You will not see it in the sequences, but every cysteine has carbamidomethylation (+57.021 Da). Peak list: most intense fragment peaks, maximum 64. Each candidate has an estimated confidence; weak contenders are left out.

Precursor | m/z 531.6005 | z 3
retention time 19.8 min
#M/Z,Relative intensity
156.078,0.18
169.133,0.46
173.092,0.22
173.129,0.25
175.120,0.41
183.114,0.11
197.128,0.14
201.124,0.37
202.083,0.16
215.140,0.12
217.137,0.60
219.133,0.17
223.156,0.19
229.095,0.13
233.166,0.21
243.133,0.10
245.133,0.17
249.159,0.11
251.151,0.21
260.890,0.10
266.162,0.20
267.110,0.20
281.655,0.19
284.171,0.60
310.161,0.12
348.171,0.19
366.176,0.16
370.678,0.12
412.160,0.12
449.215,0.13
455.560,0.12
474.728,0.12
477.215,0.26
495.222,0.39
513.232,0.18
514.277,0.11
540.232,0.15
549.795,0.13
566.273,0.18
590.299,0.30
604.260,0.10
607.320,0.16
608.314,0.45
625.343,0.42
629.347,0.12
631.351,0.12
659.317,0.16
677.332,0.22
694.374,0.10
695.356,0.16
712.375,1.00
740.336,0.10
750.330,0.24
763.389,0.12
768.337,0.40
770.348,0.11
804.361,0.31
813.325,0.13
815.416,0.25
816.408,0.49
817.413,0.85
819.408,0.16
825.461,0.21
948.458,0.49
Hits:
1. EVHEICISNNIHK 99%
Modified residues: only the fixed ones | Monoisotopic mass: 1591.7777 Da | Precursor mass error: +1.3 ppm | Intensity explained: 34% | Backbone bonds with an ion: 6 of 12 | Precursor neutral mass: 1591.780 Da | Order not fixed by the main ion series: E1-H3, I5-C6, N9-I11, H12-K13
Assigned peaks:
y2: 284.171
y5: 625.343
y6: 712.375
y7: 825.461
y9^2+: 549.795
b3: 366.176
b4: 495.222
b6: 768.337
y2-18: 266.162
y6-18: 694.374
y6-17: 695.356
b3-18: 348.171
b4-18: 477.215
b5-18: 590.299
b6-18: 750.330
a2: 201.124

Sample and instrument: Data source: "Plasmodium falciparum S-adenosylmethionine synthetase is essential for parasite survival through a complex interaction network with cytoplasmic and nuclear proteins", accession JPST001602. Sample details: organism: Plasmodium falciparum; strain: NF54; extract: streptavidin pull-down of biotinylated proteins; method: nanoLC-MS/MS Orbitrap Exploris 480 DDA positive mode. Digestion of the proteins employed trypsin. Tandem mass spectra were obtained by HCD.